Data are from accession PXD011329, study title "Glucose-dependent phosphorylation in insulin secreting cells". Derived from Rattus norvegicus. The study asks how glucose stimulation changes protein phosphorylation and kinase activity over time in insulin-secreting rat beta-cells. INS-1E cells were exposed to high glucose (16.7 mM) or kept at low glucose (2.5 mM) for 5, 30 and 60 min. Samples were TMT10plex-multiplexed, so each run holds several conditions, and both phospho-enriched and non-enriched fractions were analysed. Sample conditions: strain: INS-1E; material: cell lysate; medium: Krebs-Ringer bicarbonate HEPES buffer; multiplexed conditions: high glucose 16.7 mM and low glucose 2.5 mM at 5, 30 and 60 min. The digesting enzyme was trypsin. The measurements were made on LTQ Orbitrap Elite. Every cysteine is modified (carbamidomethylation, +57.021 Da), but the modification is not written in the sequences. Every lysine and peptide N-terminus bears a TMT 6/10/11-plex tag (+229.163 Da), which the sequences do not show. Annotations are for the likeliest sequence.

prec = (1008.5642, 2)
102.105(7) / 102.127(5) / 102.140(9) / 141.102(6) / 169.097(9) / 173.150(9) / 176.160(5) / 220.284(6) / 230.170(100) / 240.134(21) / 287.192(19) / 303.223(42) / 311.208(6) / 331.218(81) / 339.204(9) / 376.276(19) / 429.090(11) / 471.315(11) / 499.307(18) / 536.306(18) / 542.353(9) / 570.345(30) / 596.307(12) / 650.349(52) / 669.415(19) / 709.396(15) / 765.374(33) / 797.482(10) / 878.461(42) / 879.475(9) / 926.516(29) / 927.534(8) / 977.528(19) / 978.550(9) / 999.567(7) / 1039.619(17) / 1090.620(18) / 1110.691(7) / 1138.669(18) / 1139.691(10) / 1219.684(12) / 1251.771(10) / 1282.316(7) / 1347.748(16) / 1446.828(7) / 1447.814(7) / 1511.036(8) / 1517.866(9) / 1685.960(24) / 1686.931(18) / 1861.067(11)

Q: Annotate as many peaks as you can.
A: 376.28 [y1 +K] | 536.31 [y2 +C] | 650.35 [y3 +N] | 765.37 [y4 +D] | 878.46 [y5 +L] | 977.53 [y6 +V] | 1090.62 [y7 +L] | 331.22 [b1 +T] | 499.31 [b3 +PA] | 570.35 [b4 +A] | 669.42 [b5 +V] | 926.52 [b7 +QE] | 1138.67 [b9 +LV] | 303.22 [a1] | 471.32 [a3] | 542.35 [a4] | 999.57 [precursor-H2O^2] | 141.10 [PA-CO internal] | 169.10 [PA internal] | 240.13 [PAA internal] | 339.20 [PAAV internal] | 596.31 [PAAVQE internal] | 230.17 [whole tag]

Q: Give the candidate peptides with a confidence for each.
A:
#1 TPAAVQELVLDNCK - 0.99